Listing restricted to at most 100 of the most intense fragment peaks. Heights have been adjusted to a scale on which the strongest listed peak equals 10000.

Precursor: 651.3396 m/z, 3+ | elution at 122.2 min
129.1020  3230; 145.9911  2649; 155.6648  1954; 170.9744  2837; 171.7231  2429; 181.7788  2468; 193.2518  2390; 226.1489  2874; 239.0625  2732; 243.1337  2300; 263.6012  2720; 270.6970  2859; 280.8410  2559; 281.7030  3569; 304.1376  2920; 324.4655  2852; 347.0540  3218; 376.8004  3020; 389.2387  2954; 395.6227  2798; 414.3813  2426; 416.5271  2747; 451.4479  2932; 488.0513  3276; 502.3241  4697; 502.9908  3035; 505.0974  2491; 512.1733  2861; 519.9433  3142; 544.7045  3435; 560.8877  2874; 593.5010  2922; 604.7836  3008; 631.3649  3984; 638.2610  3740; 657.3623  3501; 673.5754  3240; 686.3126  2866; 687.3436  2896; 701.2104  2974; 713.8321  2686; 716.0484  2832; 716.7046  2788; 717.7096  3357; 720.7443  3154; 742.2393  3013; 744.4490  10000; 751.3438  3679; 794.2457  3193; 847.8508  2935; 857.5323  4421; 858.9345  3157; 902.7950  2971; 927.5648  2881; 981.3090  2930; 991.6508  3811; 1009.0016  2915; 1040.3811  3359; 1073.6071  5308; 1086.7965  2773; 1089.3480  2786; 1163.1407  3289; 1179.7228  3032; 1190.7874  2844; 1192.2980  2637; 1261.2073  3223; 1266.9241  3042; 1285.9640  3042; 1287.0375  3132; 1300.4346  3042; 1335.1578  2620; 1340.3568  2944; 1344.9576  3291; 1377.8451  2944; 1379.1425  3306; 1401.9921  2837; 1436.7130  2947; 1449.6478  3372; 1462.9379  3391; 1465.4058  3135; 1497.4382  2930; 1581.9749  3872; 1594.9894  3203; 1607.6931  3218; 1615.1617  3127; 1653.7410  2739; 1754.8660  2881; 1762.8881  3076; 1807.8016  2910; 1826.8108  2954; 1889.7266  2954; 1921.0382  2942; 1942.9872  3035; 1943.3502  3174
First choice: SFM[Oxidation]AQGLQSELIELLEK
Match probability: 90%
PTMs: oxidation on M3
Molecular formula: C86H142N20O29S
Monoisotopic mass: 1950.9972 Da
Mass error: -0.1 ppm
Bond coverage: 8 of 16
From protein: Clathrin heavy chain (CHLRE_02g101400v5, A0A2K3E2B8)
Organism: Chlamydomonas reinhardtii
Observed mass: 1950.997 Da
Fragment assignments: y1-H2O (129.1020); y3 (389.2387); y4 (502.3241); y5 (631.3649); b6 (638.2610); b7-CH4SO (687.3436); y6 (744.4490); b7 (751.3438); y7 (857.5323); y9 (1073.6071)

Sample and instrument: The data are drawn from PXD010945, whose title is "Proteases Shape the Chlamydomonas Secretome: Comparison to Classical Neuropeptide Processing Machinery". The biological source of the sample is Chlamydomonas reinhardtii. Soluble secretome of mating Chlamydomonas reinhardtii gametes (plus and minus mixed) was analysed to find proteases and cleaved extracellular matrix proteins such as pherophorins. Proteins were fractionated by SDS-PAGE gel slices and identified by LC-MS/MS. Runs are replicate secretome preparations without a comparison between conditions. The sample: material: soluble secretome of mating gametes; extract: SDS-PAGE gel slice, tryptic digest. Protease for the digest: trypsin. The mass spectrometer used for acquisition was Orbitrap Fusion.